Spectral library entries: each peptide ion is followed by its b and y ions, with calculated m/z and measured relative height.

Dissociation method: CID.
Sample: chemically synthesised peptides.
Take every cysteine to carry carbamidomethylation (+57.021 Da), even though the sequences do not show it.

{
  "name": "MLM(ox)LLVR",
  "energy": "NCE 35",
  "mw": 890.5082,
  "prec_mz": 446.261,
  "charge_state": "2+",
  "m_z": [175.119,245.132,274.187,324.199,380.741,387.271,392.167,500.355,505.251,618.335,647.391,717.404,760.475],
  "intensity": [10.00,23.00,25.00,13.00,20.00,17.00,22.00,48.00,10.00,15.00,100.00,9.00,13.00],
  "annotation": ["y1","b2","y2","y5++","y6++","y3","b3","y4","b4","b5","y5","b6","y6"]
}

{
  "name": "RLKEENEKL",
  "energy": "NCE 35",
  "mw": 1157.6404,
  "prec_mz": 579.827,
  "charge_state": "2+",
  "m_z": [260.197,270.192,398.287,450.233,501.777,503.282,514.280,527.330,632.325,656.373,770.416,899.458],
  "intensity": [5.00,2.00,4.00,3.00,2.00,3.00,100.00,4.00,2.00,6.00,5.00,23.00],
  "annotation": ["y2","b2","b3","b7++","y8++","y4","b8++","b4","y5","b5","b6","b7"]
}

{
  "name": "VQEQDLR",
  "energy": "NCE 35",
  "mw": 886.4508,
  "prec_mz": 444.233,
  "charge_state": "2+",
  "m_z": [175.119,228.134,288.203,357.177,394.698,403.230,485.235,531.289,600.262,660.331,713.346,788.390],
  "intensity": [3.00,34.01,8.00,7.00,16.00,5.00,1.00,14.00,5.00,100.00,1.00,2.00],
  "annotation": ["y1","b2","y2","b3","y6++","y3","b4","y4","b5","y5","b6","y6"]
}

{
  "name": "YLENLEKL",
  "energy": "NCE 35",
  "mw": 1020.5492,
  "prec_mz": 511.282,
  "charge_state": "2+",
  "m_z": [260.197,277.155,389.239,406.197,429.750,445.735,502.324,520.240,616.366,633.324,745.409,762.367,858.493,890.462],
  "intensity": [12.00,29.00,10.00,7.00,2.00,6.00,21.00,2.00,23.00,8.00,100.00,21.00,8.00,13.00],
  "annotation": ["y2","b2","y3","b3","y7++","b7++","y4","b4","y5","b5","y6","b6","y7","b7"]
}

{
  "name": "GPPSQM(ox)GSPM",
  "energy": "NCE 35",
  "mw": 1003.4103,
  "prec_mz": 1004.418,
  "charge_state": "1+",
  "m_z": [339.166,467.225,538.200,614.260,666.259,671.282,753.291,758.314,850.343,855.367,947.396],
  "intensity": [1.20,13.26,3.61,21.69,9.64,21.69,1.20,100.00,30.13,7.23,8.44],
  "annotation": ["b4","b5","y5","b6","y6","b7","y7","b8","y8","b9","y9"]
}

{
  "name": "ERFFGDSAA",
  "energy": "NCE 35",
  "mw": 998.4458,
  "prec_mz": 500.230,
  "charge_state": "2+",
  "m_z": [161.092,248.124,286.151,376.672,420.173,433.219,435.709,455.706,567.241,580.288,637.309,714.309,752.336,839.368,910.405],
  "intensity": [5.00,4.00,3.00,2.00,10.00,9.00,1.00,100.00,3.00,7.00,2.00,3.00,7.00,13.00,10.00],
  "annotation": ["y2","y3","b2","b6++","y5","b3","y8++","b8++","y6","b4","b5","y7","b6","b7","b8"]
}